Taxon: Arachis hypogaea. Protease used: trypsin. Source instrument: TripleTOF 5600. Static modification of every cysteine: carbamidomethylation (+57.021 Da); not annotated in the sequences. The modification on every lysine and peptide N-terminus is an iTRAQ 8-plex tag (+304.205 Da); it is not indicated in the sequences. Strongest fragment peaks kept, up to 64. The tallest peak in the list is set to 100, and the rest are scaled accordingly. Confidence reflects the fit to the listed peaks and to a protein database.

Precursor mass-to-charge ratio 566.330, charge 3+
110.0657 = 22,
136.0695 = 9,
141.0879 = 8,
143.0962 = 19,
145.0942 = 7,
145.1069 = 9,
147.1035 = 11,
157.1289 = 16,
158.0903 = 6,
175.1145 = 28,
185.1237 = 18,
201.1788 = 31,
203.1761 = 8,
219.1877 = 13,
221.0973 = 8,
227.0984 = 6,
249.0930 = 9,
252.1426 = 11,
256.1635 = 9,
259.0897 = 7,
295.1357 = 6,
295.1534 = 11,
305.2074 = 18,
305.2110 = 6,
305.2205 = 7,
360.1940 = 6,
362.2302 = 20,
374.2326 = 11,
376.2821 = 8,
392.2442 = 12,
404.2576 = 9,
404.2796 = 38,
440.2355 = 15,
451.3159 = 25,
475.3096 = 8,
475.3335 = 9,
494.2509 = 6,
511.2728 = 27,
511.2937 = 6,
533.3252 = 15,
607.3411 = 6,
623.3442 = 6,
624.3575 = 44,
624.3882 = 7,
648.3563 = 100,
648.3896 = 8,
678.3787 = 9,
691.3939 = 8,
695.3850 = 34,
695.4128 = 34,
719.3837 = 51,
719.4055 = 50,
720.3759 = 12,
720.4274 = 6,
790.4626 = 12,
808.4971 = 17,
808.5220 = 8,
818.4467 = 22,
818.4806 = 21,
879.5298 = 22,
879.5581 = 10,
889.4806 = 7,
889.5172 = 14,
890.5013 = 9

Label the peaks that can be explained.
| m/z | ion |
|---|---|
| 440.2355 | y3 |
| 511.2728 | y4 |
| 624.3575 | y5 |
| 695.3850 | y6 |
| 879.5298 | y8 |
| 404.2796 | b1 |
| 533.3252 | b2 |
| 648.3563 | b3 |
| 719.3837 | b4 |
| 818.4467 | b5 |
| 889.4806 | b6 |
| 158.0903 | y1-NH3 |
| 295.1534 | y2-NH3 |
| 494.2509 | y4-NH3 |
| 607.3411 | y5-NH3 |
| 678.3787 | y6-NH3 |
| 376.2821 | a1 |
| 691.3939 | a4 |
| 790.4626 | a5 |
| 256.1635 | ALA internal |
| 305.2110 | tag ion |

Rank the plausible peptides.
VEDAVALALAQHR (99%)

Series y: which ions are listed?
y3, y4, y5, y6 and y8.

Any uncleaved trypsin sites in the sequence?
Missed sites: 0.

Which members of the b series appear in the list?
b1, b2, b3, b4, b5 and b6.

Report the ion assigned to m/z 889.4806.
The peak at m/z 889.4806 is b6: the first 6 residues (VEDAVA), charge 1+.